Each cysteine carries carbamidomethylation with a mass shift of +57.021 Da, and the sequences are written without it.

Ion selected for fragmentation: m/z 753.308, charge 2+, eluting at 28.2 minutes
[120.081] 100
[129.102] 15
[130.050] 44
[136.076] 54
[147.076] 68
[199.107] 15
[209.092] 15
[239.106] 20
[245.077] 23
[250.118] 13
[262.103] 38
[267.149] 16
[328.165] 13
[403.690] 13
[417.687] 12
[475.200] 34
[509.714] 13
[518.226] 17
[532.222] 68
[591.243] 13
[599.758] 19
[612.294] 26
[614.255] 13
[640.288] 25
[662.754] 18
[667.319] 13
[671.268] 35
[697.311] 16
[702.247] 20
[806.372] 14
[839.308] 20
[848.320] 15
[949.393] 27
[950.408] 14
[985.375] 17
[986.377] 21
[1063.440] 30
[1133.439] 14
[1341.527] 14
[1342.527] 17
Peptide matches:
- EPFFHGHDNYDQ (85%)
- something else (15%)
Modifications: none
Formula: C68H84N18O22
Theoretical neutral mass: 1504.6008 Da
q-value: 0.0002
Protein: Casein kinase II subunit alpha (CSNK2A1, P68400)
Residues: 230-241
Species: Homo sapiens
Measured neutral mass: 1504.601 Da
Explained peaks:
[120.081] 100 "immonium F"
[129.102] 15 "unassigned"
[130.050] 44 "y1-NH3"
[136.076] 54 "immonium Y"
[147.076] 68 "y1"
[199.107] 15 "a2"
[209.092] 15 "b2-H2O"
[239.106] 20 "unassigned"
[245.077] 23 "y2-NH3"
[250.118] 13 "unassigned"
[262.103] 38 "y2"
[267.149] 16 "unassigned"
[328.165] 13 "unassigned"
[403.690] 13 "unassigned"
[417.687] 12 "b7-H2O 2+"
[475.200] 34 "b8-H2O 2+"
[509.714] 13 "unassigned"
[518.226] 17 "unassigned"
[532.222] 68 "b9-H2O 2+"
[591.243] 13 "unassigned"
[599.758] 19 "unassigned"
[612.294] 26 "unassigned"
[614.255] 13 "b10-NH3 2+"
[640.288] 25 "b5-H2O"
[662.754] 18 "unassigned"
[667.319] 13 "unassigned"
[671.268] 35 "b11-H2O 2+"
[697.311] 16 "b6-H2O"
[702.247] 20 "unassigned"
[806.372] 14 "unassigned"
[839.308] 20 "unassigned"
[848.320] 15 "y7"
[949.393] 27 "b8-H2O"
[950.408] 14 "unassigned"
[985.375] 17 "y8"
[986.377] 21 "y8 13C"
[1063.440] 30 "b9-H2O"
[1133.439] 14 "unassigned"
[1341.527] 14 "b11-H2O"
[1342.527] 17 "b11-NH3"

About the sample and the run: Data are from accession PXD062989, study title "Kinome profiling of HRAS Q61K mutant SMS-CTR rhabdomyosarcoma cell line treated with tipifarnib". Sample from Homo sapiens. Experimental condition: strain: SMS-CTR; material: rhabdomyosarcoma cell line; genotype: HRAS Q61K mutant; extract: multiplexed kinase inhibitor bead enrichment. The digest was prepared with trypsin. Measured on Q Exactive HF (HCD).